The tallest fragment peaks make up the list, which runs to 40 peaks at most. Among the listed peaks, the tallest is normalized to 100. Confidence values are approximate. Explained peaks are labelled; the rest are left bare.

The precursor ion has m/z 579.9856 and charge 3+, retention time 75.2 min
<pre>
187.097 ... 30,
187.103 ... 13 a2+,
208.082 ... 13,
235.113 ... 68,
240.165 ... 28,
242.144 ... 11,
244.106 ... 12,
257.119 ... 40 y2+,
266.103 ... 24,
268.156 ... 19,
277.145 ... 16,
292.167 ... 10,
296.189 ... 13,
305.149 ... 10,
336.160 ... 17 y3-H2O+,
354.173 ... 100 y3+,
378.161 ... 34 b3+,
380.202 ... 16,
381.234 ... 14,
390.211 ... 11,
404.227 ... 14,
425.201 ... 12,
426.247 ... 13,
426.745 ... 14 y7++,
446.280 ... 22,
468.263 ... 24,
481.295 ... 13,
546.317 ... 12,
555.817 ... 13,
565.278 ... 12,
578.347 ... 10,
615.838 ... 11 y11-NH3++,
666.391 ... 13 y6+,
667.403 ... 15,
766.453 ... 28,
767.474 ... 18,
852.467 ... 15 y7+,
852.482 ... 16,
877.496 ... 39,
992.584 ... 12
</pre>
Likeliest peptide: DVYLQGPIWAKIPHT
Match confidence: 90%
Other possibilities: none in contention
Elemental formula: C83H124N20O21
Error: +5.7 ppm
Backbone bonds with an ion: 5 of 14
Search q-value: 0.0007
Observed mass: 1736.935 Da
Residues the ladder does not order: D1-Y3, L4-I8, A10-I12, H14-T15

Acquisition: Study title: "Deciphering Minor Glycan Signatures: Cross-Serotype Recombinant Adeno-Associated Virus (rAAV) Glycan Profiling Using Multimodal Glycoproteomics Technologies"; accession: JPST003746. The sample: organism: adeno-associated virus (recombinant vector); material: purified recombinant AAV vector preparation. Enzyme used for proteolysis: Asp-N. MS used: timsTOF fleX MALDI-2.